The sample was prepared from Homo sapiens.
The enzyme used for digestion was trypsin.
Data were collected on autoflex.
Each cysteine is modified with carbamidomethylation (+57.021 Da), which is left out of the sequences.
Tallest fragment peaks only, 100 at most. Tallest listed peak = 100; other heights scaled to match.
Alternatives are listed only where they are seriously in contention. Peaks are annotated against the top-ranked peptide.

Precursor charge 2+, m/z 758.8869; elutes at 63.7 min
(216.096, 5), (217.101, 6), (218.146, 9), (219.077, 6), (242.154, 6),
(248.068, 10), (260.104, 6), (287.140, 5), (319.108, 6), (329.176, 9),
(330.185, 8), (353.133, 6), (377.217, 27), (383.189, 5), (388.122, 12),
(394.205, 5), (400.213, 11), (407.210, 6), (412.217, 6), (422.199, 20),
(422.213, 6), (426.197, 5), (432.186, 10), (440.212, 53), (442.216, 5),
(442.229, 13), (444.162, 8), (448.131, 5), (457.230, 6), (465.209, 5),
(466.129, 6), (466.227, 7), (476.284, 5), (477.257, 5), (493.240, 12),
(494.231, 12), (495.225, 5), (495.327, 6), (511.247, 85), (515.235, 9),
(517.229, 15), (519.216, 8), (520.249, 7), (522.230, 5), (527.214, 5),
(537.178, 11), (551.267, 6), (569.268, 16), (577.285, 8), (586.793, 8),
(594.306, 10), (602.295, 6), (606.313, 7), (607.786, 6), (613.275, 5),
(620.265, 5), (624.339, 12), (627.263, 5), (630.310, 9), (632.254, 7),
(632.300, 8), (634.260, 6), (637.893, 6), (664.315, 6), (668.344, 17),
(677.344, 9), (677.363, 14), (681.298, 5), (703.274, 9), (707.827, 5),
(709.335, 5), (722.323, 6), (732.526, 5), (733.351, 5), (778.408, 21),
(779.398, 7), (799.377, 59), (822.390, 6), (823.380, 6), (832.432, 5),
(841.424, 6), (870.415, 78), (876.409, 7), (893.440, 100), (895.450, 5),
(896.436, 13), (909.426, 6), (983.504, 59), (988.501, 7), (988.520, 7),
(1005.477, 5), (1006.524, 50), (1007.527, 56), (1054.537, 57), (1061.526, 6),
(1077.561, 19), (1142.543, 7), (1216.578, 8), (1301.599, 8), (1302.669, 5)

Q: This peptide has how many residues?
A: The peptide has 14 residues.

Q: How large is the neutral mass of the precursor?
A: Mass (neutral) 1515.759 Da, computed as (m/z − 1.00728) × 2.

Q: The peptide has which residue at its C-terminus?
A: Lysine, symbol K.

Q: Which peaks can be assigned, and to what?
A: {"y3": 377.217, "y4": 476.284, "y6": 677.363, "y7": 778.408, "y8": 893.440, "y9": 1006.524, "y10": 1077.561, "b4": 440.212, "b5": 511.247, "b6": 624.339, "y8-NH3": 876.409, "y9-H2O": 988.520, "y11-H2O++": 594.306, "b4-H2O": 422.199, "b5-H2O": 493.240, "b5-NH3": 494.231, "b6-H2O": 606.313, "b7-NH3": 722.323, "b8-H2O": 822.390, "b8-NH3": 823.380, "b9-H2O": 909.426, "a4": 412.217, "internal VMV": 330.185, "internal SNVM": 432.186, "y9 13C": 1007.527}

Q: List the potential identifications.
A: (pyro)-QLSQALDTSNVMVK (high)

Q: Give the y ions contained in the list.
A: y3, y4, y6, y7, y8, y9 and y10.

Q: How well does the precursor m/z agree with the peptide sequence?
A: The deviation from the calculated m/z of 758.8874 is -0.7 ppm.